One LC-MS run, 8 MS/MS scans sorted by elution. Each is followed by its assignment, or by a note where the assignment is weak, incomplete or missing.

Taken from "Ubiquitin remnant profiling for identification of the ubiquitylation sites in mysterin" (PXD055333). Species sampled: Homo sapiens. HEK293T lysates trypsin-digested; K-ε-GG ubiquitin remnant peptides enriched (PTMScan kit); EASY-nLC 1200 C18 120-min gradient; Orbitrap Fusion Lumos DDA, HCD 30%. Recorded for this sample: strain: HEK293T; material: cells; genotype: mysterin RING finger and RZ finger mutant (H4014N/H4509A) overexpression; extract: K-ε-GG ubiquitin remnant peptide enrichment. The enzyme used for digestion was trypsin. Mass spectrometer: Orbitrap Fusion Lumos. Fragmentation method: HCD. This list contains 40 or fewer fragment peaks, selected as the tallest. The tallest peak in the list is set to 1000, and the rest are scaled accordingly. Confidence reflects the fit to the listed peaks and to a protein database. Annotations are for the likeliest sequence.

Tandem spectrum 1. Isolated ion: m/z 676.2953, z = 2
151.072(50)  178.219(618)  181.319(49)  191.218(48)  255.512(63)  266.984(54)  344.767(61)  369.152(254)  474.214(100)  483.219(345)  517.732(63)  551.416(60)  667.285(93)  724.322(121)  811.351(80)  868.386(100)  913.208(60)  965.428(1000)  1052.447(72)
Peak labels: 724.32 is y8, 811.35 is y9, 868.39 is y10, 965.43 is y11, 483.22 is y11^2, 1052.45 is y12, 474.21 is y11-H2O^2, 517.73 is y12-H2O^2, 369.15 is b6-H2O, 667.29 is p-H2O^2
Suggested sequence: GGAGGSPGSSSGSGSSR (strong, 90%)
Mass error: +0.0 ppm | Organism: Homo sapiens

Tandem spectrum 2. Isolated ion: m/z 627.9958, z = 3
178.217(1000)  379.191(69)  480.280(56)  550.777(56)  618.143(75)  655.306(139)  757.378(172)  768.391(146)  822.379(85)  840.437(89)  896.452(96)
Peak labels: 655.31 is y6, 768.39 is y7, 896.45 is y8
Suggested sequence: K[+114.0429]IMEEKIQISGSNYK (very weak, 30%); or KIMEEK[+114.0429]IQISGSNYK (very weak, 25%)
Too few site-determining ions to place the modification firmly.

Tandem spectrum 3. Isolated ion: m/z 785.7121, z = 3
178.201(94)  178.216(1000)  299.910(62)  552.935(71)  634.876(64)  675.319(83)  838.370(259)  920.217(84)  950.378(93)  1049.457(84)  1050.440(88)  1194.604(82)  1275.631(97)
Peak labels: 838.37 is y7, 950.38 is b8, 1049.46 is b9, 1275.63 is b11
Suggested sequence: DYQDNKADVILK[+114.0429]YNADEAR (weak, 60%)

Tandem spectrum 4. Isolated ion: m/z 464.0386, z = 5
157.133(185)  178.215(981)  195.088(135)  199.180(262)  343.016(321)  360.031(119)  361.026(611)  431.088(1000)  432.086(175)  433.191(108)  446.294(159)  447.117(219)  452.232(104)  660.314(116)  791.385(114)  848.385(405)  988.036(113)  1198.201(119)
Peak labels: 452.23 is y3, 660.31 is y5, 848.39 is y7, 199.18 is a2
Suggested sequence: LLALGHHTPFMHIGMAHNYR (weak, 60%)

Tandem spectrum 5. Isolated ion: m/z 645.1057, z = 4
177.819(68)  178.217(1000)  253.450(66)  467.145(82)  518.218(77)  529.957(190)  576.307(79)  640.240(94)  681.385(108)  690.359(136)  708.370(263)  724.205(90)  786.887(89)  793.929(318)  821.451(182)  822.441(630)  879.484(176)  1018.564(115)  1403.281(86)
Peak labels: 1018.56 is y8, 793.93 is y13^2, 822.44 is y14^2, 708.37 is b7, 821.45 is b8, 690.36 is b7-H2O
Suggested sequence: HLVGVDSLIGPETQIGEK[+114.0429]SSIKR (very weak, 30%); or HLVGVDSLIGPETQIGEKSSIK[+114.0429]R (very weak, 30%)
Too few site-determining ions to place the modification firmly.

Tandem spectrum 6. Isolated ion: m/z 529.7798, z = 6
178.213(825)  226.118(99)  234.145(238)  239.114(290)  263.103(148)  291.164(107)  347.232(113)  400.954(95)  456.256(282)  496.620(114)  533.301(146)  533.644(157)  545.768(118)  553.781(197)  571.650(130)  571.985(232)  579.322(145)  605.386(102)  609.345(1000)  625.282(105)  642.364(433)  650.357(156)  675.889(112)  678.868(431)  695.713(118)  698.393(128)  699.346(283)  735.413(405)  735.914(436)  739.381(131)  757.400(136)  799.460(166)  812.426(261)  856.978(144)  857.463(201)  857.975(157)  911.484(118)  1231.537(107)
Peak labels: 234.15 is y2, 347.23 is y3, 533.30 is y5, 650.36 is y11^2, 678.87 is y12^2, 735.41 is y13^2, 799.46 is y14^2, 856.98 is y15^2, 571.65 is y15^3, 609.35 is y16^3, 642.36 is y17^3, 695.71 is y18^3, 456.26 is b4, 698.39 is b5, 625.28 is b9^2, 1231.54 is b9-H2O, 263.10 is FD internal, 571.99 is y15^3 isotope, 735.91 is y13^2 isotope
Suggested sequence: KQQAK[+114.0429]FDEC[+57.0215]VLDKLGWVRPDLGELSK (strong, 95%)
Mass error: +0.4 ppm | Organism: Homo sapiens

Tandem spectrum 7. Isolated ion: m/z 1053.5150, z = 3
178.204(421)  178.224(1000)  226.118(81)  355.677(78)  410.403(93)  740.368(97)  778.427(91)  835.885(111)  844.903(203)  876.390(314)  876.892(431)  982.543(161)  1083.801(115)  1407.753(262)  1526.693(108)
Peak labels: 1526.69 is y13, 876.39 is y15^2, 982.54 is b8, 1407.75 is b12, 876.89 is y15^2 isotope
Suggested sequence: SLLVVHFWAPWAPQC[+57.0215]AQM[+15.9949]NEVM[+15.9949]AELAK (weak, 60%)

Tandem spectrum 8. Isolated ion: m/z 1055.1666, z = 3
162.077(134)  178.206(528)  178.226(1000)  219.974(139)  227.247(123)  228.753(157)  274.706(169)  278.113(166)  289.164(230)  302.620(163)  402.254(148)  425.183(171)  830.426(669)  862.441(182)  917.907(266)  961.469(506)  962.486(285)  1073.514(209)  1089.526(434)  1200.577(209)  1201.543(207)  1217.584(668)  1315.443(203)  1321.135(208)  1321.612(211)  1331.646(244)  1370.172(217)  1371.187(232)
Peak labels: 289.16 is y3, 830.43 is y8, 961.47 is y9, 1089.53 is y10, 1217.58 is y11, 1370.17 is y24^2, 278.11 is b3, 425.18 is b4
Suggested sequence: GYGFVSFFNKWDAENAIQQMGGQWLGGR (strong, 90%)
Mass error: +0.3 ppm | Organism: Homo sapiens